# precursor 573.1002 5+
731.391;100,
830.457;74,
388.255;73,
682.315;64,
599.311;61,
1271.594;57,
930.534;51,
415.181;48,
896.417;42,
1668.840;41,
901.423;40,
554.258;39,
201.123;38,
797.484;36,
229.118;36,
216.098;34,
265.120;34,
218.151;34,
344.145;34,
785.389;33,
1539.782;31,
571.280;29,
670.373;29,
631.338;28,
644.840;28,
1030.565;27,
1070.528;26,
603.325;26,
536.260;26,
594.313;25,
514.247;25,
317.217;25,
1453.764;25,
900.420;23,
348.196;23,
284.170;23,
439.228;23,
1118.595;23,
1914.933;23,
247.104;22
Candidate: GKPIHHFISTSTFSQYTVVDDIAVAK (high)
Modifications: none; Chemical formula: C131H201N33O39; Calculated monoisotopic mass: 2860.4759 Da; Mass error: -4.0 ppm; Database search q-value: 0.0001; Precursor neutral mass: 2860.465 Da
Annotated peaks: y2 218.151; y3 317.217; y4 388.255; y7 731.391; y8 830.457; y10 1030.565; b6 670.373; b8 930.534; b10 1118.595; b11²⁺ 603.325; b13 1453.764; b15 1668.840; y2-NH3 201.123; b11-H2O²⁺ 594.313; b12-H2O²⁺ 644.840; b17-H2O 1914.933; SQ internal 216.098; DI internal 229.118; YT internal 265.120; DDI internal 344.145; DDIA internal 415.181

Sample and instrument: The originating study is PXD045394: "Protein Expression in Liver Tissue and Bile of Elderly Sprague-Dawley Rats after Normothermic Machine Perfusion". The sample analysed here came from Rattus norvegicus. The study asks how donor age affects liver graft quality during normothermic ex vivo machine perfusion. Livers from 3- and 12-month-old rats were either perfused for 6 hours at 37 °C or kept in static cold storage as reference (6 per group). Liver tissue and bile after perfusion were analysed by label-free proteomics. The proteins underwent trypsin digestion. The mass spectrometer was impact II.